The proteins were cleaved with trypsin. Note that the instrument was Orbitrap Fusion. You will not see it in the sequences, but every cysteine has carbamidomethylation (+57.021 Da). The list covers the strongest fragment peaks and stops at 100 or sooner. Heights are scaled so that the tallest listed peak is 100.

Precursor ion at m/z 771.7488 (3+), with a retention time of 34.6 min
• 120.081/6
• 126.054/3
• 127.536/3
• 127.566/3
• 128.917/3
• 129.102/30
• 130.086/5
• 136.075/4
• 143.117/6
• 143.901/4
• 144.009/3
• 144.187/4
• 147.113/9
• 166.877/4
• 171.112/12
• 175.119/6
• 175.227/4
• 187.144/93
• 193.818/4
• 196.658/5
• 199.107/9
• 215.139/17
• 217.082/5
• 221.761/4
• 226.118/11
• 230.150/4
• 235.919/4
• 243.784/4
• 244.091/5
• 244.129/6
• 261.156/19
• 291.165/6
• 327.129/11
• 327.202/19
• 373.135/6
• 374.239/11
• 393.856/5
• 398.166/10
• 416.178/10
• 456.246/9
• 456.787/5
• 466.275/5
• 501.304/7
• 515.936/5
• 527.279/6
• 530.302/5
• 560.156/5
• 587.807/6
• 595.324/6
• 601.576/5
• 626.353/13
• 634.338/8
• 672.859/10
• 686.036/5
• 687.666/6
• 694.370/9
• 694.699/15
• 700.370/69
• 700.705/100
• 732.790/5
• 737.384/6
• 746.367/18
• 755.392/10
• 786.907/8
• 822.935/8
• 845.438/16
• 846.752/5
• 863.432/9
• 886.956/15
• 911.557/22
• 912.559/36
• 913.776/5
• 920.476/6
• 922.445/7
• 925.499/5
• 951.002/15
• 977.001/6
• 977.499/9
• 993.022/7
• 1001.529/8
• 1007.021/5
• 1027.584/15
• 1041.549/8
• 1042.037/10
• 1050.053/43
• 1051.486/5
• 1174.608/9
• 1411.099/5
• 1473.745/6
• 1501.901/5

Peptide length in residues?
Residues: 21.

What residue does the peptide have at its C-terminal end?
K = lysine.

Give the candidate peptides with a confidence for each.
TLPTKEAVEGLSNKVNEELNK
ID confidence: confident, 99%

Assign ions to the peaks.
m/z 147.11: y_1
m/z 261.16: y_2
m/z 374.24: y_3
m/z 746.37: y_6
m/z 845.44: y_7
m/z 1174.61: y_10
m/z 587.81: y_10++
m/z 672.86: y_12++
m/z 1473.75: y_13
m/z 737.38: y_13++
m/z 886.96: y_16++
m/z 951.00: y_17++
m/z 1001.53: y_18++
m/z 1050.05: y_19++
m/z 700.37: y_19+++
m/z 215.14: b_2
m/z 129.10: y_1-H2O
m/z 130.09: y_1-NH3
m/z 244.13: y_2-NH3
m/z 993.02: y_18-NH3++
m/z 1041.55: y_19-NH3++
m/z 187.14: a_2
m/z 327.20: int. PTK
m/z 373.14: int. NEE
m/z 456.25: int. PTKE
m/z 527.28: int. PTKEA
m/z 626.35: int. PTKEAV
m/z 700.71: y_19+++ isotope